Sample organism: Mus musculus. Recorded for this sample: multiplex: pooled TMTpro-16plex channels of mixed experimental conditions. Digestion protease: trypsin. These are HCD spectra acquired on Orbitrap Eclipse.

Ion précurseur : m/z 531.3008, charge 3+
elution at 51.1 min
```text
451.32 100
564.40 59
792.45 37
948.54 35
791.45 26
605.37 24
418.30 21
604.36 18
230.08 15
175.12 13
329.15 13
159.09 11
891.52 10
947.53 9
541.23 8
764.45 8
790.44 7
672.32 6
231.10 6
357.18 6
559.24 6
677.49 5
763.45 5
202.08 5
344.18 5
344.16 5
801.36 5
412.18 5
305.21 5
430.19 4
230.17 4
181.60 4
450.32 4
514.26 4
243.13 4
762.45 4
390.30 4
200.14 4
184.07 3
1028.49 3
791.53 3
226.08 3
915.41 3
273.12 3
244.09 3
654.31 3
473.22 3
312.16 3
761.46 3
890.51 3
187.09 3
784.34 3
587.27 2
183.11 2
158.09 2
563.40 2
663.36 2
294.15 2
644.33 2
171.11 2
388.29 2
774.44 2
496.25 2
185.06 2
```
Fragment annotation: 451.32 [y1]; 564.40 [y2]; 677.49 [y3]; 791.53 [y4]; 230.08 [b2]; 329.15 [b3]; 430.19 [b4]; 559.24 [b5]; 672.32 [b6]; 801.36 [b7]; 915.41 [b8]; 1028.49 [b9]; 412.18 [b4-H2O]; 541.23 [b5-H2O]; 654.31 [b6-H2O]; 784.34 [b7-NH3]; 202.08 [a2]; 644.33 [a6]; 226.08 [EN-H2O internal]; 231.10 [TE internal]; 243.13 [EL internal]; 244.09 [EN internal]; 344.18 [TEL internal]; 357.18 [LEN internal]; 473.22 [TELE internal]; 305.21 [whole tag]
Peptide matches:
- NDVTELENLIK[TMTpro]: 0.99
PTMs: a TMTpro tag on K11
Molecular formula: C63[13C]7H119N15[15N]2O24
Bond coverage: 9 of 10
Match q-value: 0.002
From protein: Swi5-dependent recombination DNA repair protein 1 homolog (Sfr1, Q8BP27)
Protein positions: 256-266
Taxon: Mus musculus
Neutral mass: 1590.881 Da
Residues the ladder does not order: N1-D2